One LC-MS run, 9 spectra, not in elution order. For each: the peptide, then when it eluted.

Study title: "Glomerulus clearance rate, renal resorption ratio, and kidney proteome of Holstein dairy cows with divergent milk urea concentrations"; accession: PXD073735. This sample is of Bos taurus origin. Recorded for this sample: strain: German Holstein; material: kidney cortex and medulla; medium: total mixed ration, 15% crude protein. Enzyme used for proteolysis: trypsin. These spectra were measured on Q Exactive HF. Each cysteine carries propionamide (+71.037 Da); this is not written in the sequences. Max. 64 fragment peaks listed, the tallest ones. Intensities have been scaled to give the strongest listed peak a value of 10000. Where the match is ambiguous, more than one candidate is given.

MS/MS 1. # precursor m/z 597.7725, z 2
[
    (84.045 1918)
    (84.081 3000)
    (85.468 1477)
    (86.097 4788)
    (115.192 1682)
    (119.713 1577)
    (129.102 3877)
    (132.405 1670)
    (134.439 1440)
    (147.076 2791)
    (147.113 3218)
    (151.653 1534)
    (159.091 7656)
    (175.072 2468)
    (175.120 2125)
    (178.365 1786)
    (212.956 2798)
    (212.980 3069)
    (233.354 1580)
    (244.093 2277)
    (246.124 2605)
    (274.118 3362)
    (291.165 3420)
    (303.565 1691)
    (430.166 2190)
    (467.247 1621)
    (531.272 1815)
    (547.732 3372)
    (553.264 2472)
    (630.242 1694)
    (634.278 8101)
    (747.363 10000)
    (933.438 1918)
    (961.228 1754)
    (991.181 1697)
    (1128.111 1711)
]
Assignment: SSSWINNDGSK
How sure: confident, 99%
What each peak is:
ion	m/z
immonium K-NH3	84.081
immonium L/I	86.097
y1-H2O	129.102
a2	147.076
y1	147.113
immonium W	159.091
b2	175.072
b3-H2O	244.093
internal SW-CO	246.124
internal SW	274.118
y3	291.165
b4-H2O	430.166
y6	634.278
y7	747.363
y8	933.438
RT (min): 26.4

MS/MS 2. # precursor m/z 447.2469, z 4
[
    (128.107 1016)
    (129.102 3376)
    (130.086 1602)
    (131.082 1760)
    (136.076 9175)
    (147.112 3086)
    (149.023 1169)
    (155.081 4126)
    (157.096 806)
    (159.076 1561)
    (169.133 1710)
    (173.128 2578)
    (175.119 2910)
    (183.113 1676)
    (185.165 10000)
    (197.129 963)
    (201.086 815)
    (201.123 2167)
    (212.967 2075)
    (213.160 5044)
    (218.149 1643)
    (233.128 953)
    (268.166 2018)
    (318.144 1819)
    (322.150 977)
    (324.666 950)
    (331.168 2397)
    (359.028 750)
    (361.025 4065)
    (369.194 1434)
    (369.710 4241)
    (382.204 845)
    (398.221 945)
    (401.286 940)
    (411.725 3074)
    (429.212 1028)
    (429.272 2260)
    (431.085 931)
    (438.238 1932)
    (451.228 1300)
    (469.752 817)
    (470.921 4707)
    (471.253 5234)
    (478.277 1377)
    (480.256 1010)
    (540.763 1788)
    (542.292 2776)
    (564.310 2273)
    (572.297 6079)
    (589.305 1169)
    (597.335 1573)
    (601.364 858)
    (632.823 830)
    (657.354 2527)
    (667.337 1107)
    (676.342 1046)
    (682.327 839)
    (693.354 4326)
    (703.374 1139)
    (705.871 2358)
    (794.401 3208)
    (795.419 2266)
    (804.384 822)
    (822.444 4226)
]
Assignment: VIYPGLPSHPQHELAK
How sure: confident, 99%
What each peak is:
ion	m/z
y1-H2O	129.102
y1-NH3	130.086
immonium Y	136.076
y1	147.112
internal PG	155.081
a2	185.165
y2-NH3	201.123
b2	213.160
y2	218.149
internal PGL	268.166
internal YPG	318.144
internal PSH	322.150
y7++	411.725
internal HELA	451.228
y13+++	470.921
y8-H2O++	471.253
y8++	480.256
y10++	572.297
internal PGLPSH	589.305
y5	597.335
y12++	657.354
internal PQHELA	676.342
y13++	705.871
y7	822.444
RT (min): 36.7

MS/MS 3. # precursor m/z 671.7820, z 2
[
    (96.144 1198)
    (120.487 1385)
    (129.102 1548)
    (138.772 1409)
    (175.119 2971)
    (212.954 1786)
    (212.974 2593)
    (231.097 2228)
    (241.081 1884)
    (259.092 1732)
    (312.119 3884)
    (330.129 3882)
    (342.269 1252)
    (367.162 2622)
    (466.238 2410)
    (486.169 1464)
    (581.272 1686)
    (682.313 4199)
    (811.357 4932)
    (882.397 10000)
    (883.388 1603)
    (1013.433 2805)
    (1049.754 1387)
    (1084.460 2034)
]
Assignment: EEAMAETDQYR
How sure: confident, 99%
What each peak is:
ion	m/z
y1	175.119
a2	231.097
b2-H2O	241.081
b2	259.092
b3-H2O	312.119
b3	330.129
y3	466.238
y4	581.272
y5	682.313
y6	811.357
y7	882.397
y8	1013.433
y9	1084.460
RT (min): 27.4

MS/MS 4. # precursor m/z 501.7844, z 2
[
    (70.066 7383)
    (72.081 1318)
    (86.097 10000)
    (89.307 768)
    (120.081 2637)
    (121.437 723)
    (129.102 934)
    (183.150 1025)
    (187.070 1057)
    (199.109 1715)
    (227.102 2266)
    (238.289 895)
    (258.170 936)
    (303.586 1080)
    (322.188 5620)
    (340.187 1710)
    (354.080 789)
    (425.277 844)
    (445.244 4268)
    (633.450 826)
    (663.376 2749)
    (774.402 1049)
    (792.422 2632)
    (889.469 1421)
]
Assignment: LPELLDFR
How sure: confident, 98%
What each peak is:
ion	m/z
immonium P	70.066
immonium L/I	86.097
immonium F	120.081
a2	183.150
internal PE-CO	199.109
internal PE	227.102
y2	322.188
b3	340.187
y7++	445.244
y5	663.376
y6-H2O	774.402
y6	792.422
y7	889.469
RT (min): 71.2

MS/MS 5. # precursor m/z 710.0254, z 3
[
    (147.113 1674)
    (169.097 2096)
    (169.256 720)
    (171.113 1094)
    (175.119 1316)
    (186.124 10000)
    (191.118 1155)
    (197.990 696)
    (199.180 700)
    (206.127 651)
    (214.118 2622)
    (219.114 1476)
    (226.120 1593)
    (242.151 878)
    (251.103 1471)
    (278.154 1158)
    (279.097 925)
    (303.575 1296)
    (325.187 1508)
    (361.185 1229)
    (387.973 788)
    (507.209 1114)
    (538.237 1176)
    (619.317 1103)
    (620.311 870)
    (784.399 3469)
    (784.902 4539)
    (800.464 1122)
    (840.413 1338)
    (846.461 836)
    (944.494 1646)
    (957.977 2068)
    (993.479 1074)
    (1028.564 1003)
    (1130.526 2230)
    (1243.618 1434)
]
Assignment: NVFAEPQVLHNDLIMEMK
How sure: confident, 99%
What each peak is:
ion	m/z
y1	147.113
a2	186.124
internal FA-CO	191.118
b2	214.118
internal FA	219.114
internal PQ	226.120
y2	278.154
internal PQV	325.187
b3	361.185
y4	538.237
y13++	784.399
y13++ isotope	784.902
y14-NH3++	840.413
y16++	957.977
y8	993.479
y9	1130.526
y10	1243.618
RT (min): 70.1

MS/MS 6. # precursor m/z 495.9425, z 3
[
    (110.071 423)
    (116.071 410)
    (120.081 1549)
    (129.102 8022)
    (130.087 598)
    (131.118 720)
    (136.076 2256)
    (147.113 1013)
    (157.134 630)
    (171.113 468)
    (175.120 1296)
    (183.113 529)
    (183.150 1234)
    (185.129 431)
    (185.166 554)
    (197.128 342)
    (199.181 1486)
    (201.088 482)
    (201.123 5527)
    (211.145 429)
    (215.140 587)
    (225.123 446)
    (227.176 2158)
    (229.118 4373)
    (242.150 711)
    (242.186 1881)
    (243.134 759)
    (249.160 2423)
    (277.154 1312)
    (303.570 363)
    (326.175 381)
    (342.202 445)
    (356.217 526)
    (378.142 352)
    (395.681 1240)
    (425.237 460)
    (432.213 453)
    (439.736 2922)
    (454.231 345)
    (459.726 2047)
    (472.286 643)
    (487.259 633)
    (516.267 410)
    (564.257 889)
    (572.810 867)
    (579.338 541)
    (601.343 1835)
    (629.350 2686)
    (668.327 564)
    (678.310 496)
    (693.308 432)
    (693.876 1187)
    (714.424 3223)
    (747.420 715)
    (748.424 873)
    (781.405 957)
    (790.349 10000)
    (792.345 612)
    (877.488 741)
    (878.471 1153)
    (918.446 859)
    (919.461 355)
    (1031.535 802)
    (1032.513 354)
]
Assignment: VELLLKPESQCR
How sure: confident, 99%
What each peak is:
ion	m/z
y1	175.120
a2	201.123
b2	229.118
b3	342.202
internal ELL	356.217
y6++	395.681
y7++	459.726
y8++	516.267
y4	564.257
y9++	572.810
y10++	629.350
y5	693.308
y11++	693.876
y6	790.349
y7	918.446
y8	1031.535
RT (min): 41.8

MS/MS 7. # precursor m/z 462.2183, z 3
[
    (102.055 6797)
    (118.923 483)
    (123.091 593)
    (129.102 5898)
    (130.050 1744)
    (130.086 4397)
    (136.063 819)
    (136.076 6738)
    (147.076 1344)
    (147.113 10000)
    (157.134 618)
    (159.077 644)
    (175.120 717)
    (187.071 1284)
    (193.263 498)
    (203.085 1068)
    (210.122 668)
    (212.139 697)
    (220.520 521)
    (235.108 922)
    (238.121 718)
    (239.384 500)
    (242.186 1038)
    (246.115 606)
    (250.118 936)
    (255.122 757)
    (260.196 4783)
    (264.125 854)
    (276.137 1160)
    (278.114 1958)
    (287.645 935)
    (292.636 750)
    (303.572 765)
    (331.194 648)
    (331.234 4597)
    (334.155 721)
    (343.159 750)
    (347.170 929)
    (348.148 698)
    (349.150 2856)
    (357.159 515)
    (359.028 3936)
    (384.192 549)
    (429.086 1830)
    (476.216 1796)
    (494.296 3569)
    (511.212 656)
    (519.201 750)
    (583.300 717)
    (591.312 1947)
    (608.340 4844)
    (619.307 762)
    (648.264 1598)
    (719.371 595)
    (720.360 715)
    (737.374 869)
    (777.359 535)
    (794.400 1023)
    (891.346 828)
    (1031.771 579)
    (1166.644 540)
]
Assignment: M(+15.99)KAEDGENYAIK
How sure: confident, 99%
What each peak is:
ion	m/z
immonium E	102.055
y1-H2O	129.102
y1-NH3	130.086
immonium Y	136.076
y1	147.113
internal GE-CO	159.077
internal GE	187.071
b2-CH4SO	212.139
internal YA	235.108
y2-H2O	242.186
internal NY-CO	250.118
y2	260.196
b2	276.137
internal NY	278.114
y3	331.234
b3	347.170
internal NYA	349.150
b4	476.216
y4	494.296
b9-NH3++	519.201
y5-NH3	591.312
y5	608.340
y11++	619.307
b6	648.264
y6-H2O	719.371
y6-NH3	720.360
y6	737.374
y7	794.400
b8	891.346
RT (min): 18.3

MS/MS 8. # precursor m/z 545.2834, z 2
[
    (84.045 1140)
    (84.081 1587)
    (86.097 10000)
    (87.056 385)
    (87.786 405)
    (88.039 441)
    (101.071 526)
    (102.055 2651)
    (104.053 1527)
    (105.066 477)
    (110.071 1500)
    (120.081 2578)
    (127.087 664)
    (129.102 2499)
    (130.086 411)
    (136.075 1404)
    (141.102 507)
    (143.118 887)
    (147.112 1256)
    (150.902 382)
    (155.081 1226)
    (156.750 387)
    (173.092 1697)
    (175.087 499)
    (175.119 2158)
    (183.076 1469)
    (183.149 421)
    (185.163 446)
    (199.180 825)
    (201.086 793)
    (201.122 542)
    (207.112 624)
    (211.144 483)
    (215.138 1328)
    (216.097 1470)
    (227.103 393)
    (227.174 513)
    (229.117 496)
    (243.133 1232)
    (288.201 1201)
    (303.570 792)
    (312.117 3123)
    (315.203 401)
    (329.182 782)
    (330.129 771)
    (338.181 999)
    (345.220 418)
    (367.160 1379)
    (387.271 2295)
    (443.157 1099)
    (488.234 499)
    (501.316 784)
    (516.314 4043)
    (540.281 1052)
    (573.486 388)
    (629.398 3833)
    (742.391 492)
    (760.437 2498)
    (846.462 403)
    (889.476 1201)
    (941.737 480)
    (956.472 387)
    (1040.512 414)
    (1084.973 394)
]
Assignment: EAEMLEVLR
How sure: confident, 99%
What each peak is:
ion	m/z
immonium E-H2O	84.045
immonium L/I	86.097
a1	102.055
immonium M	104.053
a2	173.092
y1	175.119
b2-H2O	183.076
b2	201.086
internal EV-CO	201.122
internal LE-CO	215.138
internal EV	229.117
internal LE	243.133
y2	288.201
b3-H2O	312.117
y5++	315.203
b3	330.129
y3	387.271
b4-H2O	443.157
y4	516.314
y5	629.398
y6	760.437
y7	889.476
RT (min): 58.5

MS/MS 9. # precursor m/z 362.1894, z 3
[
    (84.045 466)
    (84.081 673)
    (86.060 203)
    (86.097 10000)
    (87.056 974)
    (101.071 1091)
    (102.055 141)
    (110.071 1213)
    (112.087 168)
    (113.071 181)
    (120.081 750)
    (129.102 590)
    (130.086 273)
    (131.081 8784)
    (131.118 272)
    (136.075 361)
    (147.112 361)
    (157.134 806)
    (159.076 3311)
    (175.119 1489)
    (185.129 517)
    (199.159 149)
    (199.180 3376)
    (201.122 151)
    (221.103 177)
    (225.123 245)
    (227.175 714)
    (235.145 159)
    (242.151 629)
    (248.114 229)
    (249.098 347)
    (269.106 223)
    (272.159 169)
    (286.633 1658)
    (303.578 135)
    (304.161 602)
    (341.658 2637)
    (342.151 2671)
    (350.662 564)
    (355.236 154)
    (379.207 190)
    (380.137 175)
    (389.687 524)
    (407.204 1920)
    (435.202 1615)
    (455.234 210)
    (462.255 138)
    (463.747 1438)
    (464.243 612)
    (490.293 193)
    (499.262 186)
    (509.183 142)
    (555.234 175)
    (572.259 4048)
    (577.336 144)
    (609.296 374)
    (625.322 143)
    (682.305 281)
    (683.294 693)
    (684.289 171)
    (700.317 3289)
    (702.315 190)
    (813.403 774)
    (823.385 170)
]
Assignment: SALIQHMER
How sure: confident, 99%
What each peak is:
ion	m/z
immonium E-H2O	84.045
immonium L/I	86.097
immonium Q	101.071
immonium E	102.055
immonium H	110.071
immonium R-NH3	112.087
a2	131.081
internal AL-CO	157.134
b2	159.076
y1	175.119
internal AL	185.129
internal LI-CO	199.180
internal LI	227.175
internal IQ	242.151
internal HM	269.106
b3	272.159
y4++	286.633
y2	304.161
y5-H2O++	341.658
y5-NH3++	342.151
y5++	350.662
internal LIQ	355.236
internal IQH	379.207
y6++	407.204
y3	435.202
y7-NH3++	455.234
y7++	463.747
y8++	499.262
y4-NH3	555.234
y4	572.259
y5-H2O	682.305
y5-NH3	683.294
y5	700.317
y6	813.403
RT (min): 22.5